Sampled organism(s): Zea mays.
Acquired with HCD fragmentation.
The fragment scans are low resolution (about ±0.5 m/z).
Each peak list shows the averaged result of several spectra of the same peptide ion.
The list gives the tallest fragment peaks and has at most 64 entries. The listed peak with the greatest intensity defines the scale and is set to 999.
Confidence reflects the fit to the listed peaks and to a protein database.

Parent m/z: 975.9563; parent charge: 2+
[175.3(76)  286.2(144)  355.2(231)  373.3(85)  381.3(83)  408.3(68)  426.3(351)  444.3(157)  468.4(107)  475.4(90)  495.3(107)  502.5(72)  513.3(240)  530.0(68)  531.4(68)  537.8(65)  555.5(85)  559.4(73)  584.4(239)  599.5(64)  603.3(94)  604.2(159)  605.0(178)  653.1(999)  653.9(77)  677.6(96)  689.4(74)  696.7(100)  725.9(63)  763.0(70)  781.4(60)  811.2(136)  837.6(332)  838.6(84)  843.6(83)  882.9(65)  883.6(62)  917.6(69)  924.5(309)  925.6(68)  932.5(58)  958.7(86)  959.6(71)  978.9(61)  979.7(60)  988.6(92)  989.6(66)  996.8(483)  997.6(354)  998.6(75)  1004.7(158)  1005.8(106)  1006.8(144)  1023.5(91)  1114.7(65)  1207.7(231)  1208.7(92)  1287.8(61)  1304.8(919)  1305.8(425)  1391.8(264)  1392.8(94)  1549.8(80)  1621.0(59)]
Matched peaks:
175.3  y1
475.4  y3
603.3  y4
837.6  y6
924.5  y7
1023.5  y8
1207.7  y10
1304.8  y11
653.1  y11++
1391.8  y12
696.7  y12++
1549.8  y14
1621.0  y15
811.2  y15++
882.9  y17++
1114.7  b13
1287.8  y11-NH3
838.6  y6 M+1
925.6  y7 M+1
1208.7  y10 M+1
1305.8  y11 M+1
1392.8  y12 M+1
Proposed peptide: ADGSASASPPSVSPHQYHR
Estimated confidence: confident, 99%
Runners-up: none
Mods: none; Elemental formula: C82H123N27O29; Bond coverage: 12 of 18; Residues whose order the peaks leave open: A1-D2, G3-S4, S6-A7, P10-S11, P14-H15, Y17-H18